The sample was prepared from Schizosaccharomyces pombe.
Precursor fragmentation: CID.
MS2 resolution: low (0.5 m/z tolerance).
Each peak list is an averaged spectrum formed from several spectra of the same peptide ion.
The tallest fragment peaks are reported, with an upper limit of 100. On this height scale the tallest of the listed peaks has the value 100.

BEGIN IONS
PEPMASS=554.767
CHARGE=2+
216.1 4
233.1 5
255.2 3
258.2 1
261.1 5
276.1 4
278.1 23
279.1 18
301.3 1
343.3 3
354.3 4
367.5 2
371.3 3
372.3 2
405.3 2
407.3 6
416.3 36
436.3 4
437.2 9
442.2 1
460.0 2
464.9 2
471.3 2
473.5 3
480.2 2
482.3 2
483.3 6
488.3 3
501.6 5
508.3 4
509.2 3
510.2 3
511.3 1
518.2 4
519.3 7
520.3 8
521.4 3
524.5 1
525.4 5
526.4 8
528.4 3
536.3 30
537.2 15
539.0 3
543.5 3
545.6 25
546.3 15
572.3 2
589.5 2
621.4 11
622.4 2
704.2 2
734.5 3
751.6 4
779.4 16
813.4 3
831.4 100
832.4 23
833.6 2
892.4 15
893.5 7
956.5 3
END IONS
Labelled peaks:
m/z 276.1: y2
m/z 405.3: y3
m/z 520.3: y4
m/z 621.4: y5
m/z 734.5: y6
m/z 831.4: y7
m/z 416.3: y7^2
m/z 278.1: b2
m/z 488.3: b4
m/z 813.4: y7-H2O
m/z 261.1: b2-NH3
m/z 471.3: b4-NH3
m/z 545.6: precursor-H2O^2
m/z 521.4: y4 iso1
m/z 622.4: y5 iso1
m/z 832.4: y7 iso1
Interpretation: YNPLTDETR (99%)
Modified residues: none
Molecular formula: C47H73N13O18
Bond coverage: 6 of 8
Residues the ladder does not order: Y1-N2, T8-R9